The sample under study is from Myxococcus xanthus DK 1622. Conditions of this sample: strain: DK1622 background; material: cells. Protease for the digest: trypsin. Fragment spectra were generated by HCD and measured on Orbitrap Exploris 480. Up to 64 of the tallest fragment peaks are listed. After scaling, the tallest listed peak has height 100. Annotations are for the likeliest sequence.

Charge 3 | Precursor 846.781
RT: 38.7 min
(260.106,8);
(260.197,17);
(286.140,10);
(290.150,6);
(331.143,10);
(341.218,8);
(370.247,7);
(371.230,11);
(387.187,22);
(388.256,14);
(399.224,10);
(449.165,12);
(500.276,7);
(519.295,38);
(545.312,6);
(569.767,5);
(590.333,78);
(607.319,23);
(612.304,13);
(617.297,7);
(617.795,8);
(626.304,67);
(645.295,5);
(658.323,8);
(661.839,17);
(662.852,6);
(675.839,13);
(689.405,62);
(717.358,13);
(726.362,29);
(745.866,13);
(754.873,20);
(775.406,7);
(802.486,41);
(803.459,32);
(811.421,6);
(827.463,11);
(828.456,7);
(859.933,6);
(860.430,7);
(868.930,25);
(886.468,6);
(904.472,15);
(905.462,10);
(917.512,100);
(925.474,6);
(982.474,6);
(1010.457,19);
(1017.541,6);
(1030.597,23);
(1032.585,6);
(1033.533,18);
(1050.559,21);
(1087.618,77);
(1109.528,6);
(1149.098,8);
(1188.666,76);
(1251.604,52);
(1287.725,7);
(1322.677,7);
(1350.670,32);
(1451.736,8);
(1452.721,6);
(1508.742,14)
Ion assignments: 260.106 is int. MQ; 260.197 is y2; 286.140 is int. GLD; 331.143 is int. AMQ; 341.218 is b3; 370.247 is y3-H2O; 371.230 is y3-NH3; 387.187 is int. TGLD; 388.256 is y3; 399.224 is int. GLDL; 449.165 is int. TEW(+31.99); 519.295 is y4; 590.333 is y5; 607.319 is b5; 617.297 is b10-H2O(2+); 617.795 is b10-NH3(2+); 626.304 is b10(2+); 675.839 is b11(2+); 689.405 is y6; 717.358 is b12-H2O(2+); 726.362 is b12(2+); 745.866 is b13-H2O(2+); 754.873 is b13(2+); 802.486 is y7; 811.421 is b14(2+); 868.930 is b15(2+); 917.512 is y8; 925.474 is b16(2+); 1030.597 is y9; 1033.533 is b9; 1087.618 is y10; 1149.098 is y20(2+); 1188.666 is y11; 1251.604 is b10; 1287.725 is y12; 1322.677 is a11; 1350.670 is b11; 1508.742 is b13
Shortlist:
#1 LQVEHPVTEW(+31.99)VTGLDLVAMQIK, probability 0.90
Modified residues: dioxidation on W10 | Calculated monoisotopic mass: 2537.3200 Da | Intensity explained: 80% | Bonds covered: 15 of 21 | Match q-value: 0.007 | From protein: Propionyl-CoA carboxylase, alpha subunit (pccA, Q1DDA2) | Species: Myxococcus xanthus | Residues whose order the peaks leave open: L1-Q2, E4-H5, P6-E9, I21-K22